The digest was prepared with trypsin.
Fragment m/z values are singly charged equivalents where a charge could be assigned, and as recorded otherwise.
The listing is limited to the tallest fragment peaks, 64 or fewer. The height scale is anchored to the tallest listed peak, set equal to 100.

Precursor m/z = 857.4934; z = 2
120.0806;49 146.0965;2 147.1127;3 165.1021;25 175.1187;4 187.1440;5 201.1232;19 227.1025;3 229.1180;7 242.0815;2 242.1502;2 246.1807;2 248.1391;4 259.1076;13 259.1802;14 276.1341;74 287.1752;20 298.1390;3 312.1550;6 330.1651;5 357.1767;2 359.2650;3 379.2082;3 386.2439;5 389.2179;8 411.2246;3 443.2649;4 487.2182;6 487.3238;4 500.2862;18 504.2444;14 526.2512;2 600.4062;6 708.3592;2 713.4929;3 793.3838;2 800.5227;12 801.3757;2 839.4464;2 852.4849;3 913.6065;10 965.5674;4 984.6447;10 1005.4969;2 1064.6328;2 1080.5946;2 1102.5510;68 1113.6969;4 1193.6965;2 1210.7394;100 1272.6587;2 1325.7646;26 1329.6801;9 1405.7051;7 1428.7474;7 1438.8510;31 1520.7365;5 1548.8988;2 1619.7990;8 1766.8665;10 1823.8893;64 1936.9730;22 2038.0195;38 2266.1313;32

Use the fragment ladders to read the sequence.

At charge 2+, a precursor m/z of 857.4934 gives a neutral mass of 1712.972 Da.

y-ion ladder, read starting at the C-terminus, from H2O plus a proton (19.018):
y1 147.1127: +128.0949 = K
y2 246.1807: +99.0680 = V
y3 359.2650: +113.0843 = L/I
y4 487.3238: +128.0588 = Q
y5 600.4062: +113.0824 = L/I
y6 713.4929: +113.0867 = L/I
y7 800.5227: +87.0298 = S
y8 913.6065: +113.0838 = L/I
y9 984.6447: +71.0382 = A
y10 1113.6969: +129.0522 = E
y11 1210.7394: +97.0425 = P
y12 1325.7646: +115.0252 = D
y13 1438.8510: +113.0864 = L/I
Remaining mass between the last y ion and MH+: 275.13 = a gap that fits F + Q, or K + M(+15.99) (order open)

The b series is read from the N-terminus and starts from a proton (1.007):
b2 276.1341: +275.1268 = a gap that fits F + Q, or K + M(+15.99) (order open)
b3 389.2179: +113.0838 = L/I
b4 504.2444: +115.0265 = D
b(n) 801.3757: +297.1313 = residues not identified by this step

From these steps alone: {275.1268}LDPEALSLLQLVK. Mass does not tell L from I, so L stands for either.

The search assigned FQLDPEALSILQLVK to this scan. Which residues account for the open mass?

275.1268 = FQ (calculated 275.127)
Total: 1712.971 Da calculated, 1712.972 Da from the precursor.

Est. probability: 99%
Peak identities: 120.0806: immonium F, 147.1127: y1, 201.1232: int LS, 227.1025: int PE, 229.1180: int LD, 242.1502: int QL, 246.1807: y2, 248.1391: a2, 259.1076: b2-NH3, 276.1341: b2, 298.1390: int PEA, 357.1767: int QLD, 359.2650: y3, 389.2179: b3, 411.2246: int PEAL, 487.2182: b4-NH3, 487.3238: y4, 504.2444: b4, 600.4062: y5, 713.4929: y6, 800.5227: y7, 801.3757: b7, 913.6065: y8, 984.6447: y9, 1113.6969: y10, 1210.7394: y11, 1325.7646: y12, 1438.8510: y13, 1548.8988: y14-H2O